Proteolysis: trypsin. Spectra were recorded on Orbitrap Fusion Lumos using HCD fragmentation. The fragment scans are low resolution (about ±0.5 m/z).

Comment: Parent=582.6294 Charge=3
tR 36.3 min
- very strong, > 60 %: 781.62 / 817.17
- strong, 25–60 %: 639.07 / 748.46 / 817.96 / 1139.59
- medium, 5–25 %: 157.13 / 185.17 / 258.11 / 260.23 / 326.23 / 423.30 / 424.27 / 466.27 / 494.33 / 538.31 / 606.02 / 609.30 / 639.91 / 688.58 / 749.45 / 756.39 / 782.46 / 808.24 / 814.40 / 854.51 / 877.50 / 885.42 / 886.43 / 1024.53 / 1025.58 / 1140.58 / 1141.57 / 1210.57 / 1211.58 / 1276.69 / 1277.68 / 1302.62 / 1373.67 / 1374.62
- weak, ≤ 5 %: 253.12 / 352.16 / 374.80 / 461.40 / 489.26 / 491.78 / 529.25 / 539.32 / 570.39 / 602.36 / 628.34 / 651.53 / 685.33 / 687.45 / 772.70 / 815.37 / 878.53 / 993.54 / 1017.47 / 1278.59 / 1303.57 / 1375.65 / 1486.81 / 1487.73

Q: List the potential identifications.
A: IAGEVHDFEPLDYIK [high, 99%]

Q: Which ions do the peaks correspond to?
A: 260.23 (y2), 423.30 (y3), 538.31 (y4), 651.53 (y5), 326.23 (y5++), 748.46 (y6), 374.80 (y6++), 877.50 (y7), 1024.53 (y8), 1139.59 (y9), 570.39 (y9++), 1276.69 (y10), 639.07 (y10++), 688.58 (y11++), 781.62 (y13++), 817.17 (y14++), 185.17 (b2), 1486.81 (b13), 157.13 (a2), 424.27 (y3 isotope), 749.45 (y6 isotope), 1025.58 (y8 isotope), 1140.58 (y9 isotope), 1277.68 (y10 isotope)

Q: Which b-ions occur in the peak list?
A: b2 and b13.

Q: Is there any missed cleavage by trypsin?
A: None present.

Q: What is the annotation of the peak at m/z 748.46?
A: Peak at m/z 748.46, assigned y6: the last 6 residues (PLDYIK), charge 1+.

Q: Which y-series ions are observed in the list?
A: y2, y3, y4, y5, y6, y7, y8, y9, y10, y11, y13 and y14.